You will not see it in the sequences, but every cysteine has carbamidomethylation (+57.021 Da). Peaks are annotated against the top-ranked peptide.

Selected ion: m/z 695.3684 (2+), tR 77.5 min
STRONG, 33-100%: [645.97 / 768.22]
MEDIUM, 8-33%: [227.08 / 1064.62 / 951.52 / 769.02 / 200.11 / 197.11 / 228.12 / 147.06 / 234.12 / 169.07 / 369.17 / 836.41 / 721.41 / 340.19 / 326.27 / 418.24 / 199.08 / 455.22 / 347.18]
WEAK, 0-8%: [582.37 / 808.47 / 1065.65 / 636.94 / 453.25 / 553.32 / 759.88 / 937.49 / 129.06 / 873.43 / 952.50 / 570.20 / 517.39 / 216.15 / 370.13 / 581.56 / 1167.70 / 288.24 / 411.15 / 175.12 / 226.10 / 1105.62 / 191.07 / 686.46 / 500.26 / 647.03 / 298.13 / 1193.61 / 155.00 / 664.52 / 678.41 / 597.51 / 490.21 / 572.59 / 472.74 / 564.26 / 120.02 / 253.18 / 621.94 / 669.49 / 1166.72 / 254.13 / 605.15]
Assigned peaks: [(147.06, "y1 +K"), (234.12, "y2 +S"), (347.18, "y3 +L"), (418.24, "y4 +A"), (517.39, "y5 +V"), (664.52, "y6 +F"), (721.41, "y7 +G"), (836.41, "y8 +D"), (951.52, "y9 +D"), (1064.62, "y10 +L"), (1193.61, "y11 +E"), (645.97, "y12(2+) +P"), (197.11, "b2 +VP"), (326.27, "b3 +E"), (873.43, "b8"), (129.06, "y1-H2O"), (216.15, "y2-H2O"), (500.26, "y5-NH3"), (169.07, "a2"), (298.13, "a3"), (411.15, "a4"), (686.46, "p-H2O(2+)"), (120.02, "Imm-F"), (952.50, "y9 iso1"), (1065.65, "y10 iso1")]
Candidate: VPELDDGFVALSK (confidence 0.99)
PTMs: none; Chemical formula: C63H100N14O21; Calculated monoisotopic mass: 1388.7187 Da; Neutral mass: 1388.722 Da; Stretches of unproven order: none

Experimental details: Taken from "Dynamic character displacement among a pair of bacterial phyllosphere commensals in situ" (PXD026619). Organisms in this study: Rhizobium sp. Leaf68 and Sphingomonas sp. Leaf257. The peptides result from digestion with trypsin. Recorded with HCD fragmentation (instrument: Orbitrap Fusion). Fragment tolerance: 0.5 m/z.